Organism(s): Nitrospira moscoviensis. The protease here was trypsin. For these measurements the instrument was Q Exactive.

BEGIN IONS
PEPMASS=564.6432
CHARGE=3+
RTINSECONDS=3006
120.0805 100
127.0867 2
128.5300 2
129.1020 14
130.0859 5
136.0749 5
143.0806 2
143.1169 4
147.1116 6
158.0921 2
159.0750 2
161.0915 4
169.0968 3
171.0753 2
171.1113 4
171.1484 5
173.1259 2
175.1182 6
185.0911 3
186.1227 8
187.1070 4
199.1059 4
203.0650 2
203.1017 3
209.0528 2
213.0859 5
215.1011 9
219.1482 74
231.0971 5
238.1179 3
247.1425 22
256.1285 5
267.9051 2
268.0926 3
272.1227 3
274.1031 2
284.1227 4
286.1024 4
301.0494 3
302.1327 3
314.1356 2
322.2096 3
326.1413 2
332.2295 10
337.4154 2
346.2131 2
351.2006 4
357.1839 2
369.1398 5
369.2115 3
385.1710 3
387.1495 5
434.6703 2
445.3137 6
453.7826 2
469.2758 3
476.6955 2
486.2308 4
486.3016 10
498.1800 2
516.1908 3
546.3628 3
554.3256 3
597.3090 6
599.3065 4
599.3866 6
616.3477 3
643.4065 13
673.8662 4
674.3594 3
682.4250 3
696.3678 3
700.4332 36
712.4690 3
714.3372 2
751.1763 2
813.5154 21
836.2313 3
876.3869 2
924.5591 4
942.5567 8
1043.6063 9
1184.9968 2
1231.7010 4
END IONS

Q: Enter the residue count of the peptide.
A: The peptide is 16 residues long.

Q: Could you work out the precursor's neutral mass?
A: From (m/z − 1.00728) × 3 we get 1690.908 Da.

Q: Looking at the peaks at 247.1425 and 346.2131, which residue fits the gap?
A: The step is 99.0706; valine (V) has residue mass 99.0684 and matches it.

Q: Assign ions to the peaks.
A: 147.11 is y1 +K, 332.23 is y3 +GK, 445.31 is y4 +I, 546.36 is y5 +T, 643.41 is y6 +P, 322.21 is y6++, 700.43 is y7 +G, 813.52 is y8 +I, 942.56 is y9 +E, 1043.61 is y10 +T, 1231.70 is y12 +ST, 616.35 is y12++, 673.87 is y13++ +D, 247.14 is b2 +FV, 346.21 is b3 +V, 129.10 is y1-H2O, 130.09 is y1-NH3, 682.43 is y7-H2O, 924.56 is y9-H2O, 219.15 is a2, 143.12 is int. IG-CO, 171.11 is int. IG, 185.09 is int. TT-H2O, 186.12 is int. GK, 187.11 is int. VD-CO, 199.11 is int. PT, 203.07 is int. DS, 203.10 is int. TT, 213.09 is int. TE-H2O, 215.10 is int. VD, 231.10 is int. TE, 238.12 is int. GPT-H2O, 256.13 is int. GPT, 284.12 is int. VDS-H2O, 302.13 is int. VDS, 369.21 is int. IGPT, 120.08 is imm F

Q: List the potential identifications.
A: {"FVVDSTTEIGPTIGKK": "99%"}